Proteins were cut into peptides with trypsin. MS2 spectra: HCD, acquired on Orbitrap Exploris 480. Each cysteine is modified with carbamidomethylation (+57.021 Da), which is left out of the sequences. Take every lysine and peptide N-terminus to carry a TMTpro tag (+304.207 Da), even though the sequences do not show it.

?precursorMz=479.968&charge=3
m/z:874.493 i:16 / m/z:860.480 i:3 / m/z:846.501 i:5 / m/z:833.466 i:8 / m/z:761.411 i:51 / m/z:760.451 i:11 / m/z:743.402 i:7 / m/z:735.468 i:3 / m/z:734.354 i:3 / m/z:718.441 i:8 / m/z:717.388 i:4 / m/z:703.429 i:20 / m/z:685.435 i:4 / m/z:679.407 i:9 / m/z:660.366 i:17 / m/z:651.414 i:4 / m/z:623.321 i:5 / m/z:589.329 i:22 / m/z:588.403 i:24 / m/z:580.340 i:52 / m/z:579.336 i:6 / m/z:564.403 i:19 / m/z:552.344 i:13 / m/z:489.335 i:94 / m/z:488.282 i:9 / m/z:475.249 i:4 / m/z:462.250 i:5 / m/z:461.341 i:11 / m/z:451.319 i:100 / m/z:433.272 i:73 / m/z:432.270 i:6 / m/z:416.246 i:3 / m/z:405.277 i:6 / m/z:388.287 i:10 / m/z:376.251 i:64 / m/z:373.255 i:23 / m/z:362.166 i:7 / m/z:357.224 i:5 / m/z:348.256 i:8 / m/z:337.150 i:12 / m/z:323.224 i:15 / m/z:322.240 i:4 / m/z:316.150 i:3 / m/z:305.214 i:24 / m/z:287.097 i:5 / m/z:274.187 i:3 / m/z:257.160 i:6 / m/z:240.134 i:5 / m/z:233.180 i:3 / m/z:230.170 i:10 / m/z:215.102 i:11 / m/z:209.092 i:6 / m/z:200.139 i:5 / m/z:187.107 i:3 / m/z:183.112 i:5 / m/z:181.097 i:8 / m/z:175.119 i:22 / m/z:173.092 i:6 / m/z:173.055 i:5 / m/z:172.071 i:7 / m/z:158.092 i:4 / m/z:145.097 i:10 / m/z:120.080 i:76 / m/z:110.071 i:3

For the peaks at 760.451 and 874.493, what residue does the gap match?
The observed gap, 114.042, agrees with the residue mass of asparagine (N), 114.043.

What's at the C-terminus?
K = lysine.

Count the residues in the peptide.
Residues: 8.

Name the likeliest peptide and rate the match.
{"AIVDGNLK": "near certain"}

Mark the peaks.
int(DGN) at 287.097, whole tag at 305.214, a1 at 348.256, b1 at 376.251, y1 at 451.319, a2 at 461.341, b2 at 489.335, y2 at 564.403, b3 at 588.403, b4 at 703.429, y4-NH3 at 718.441, y4 at 735.468, b5 at 760.451, y5-NH3 at 833.466, a6 at 846.501, b6 at 874.493

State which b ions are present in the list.
b1, b2, b3, b4, b5 and b6.

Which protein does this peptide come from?
Filamin-A (FLNA, P21333), residues 128 to 135 (shared; other genes: 2).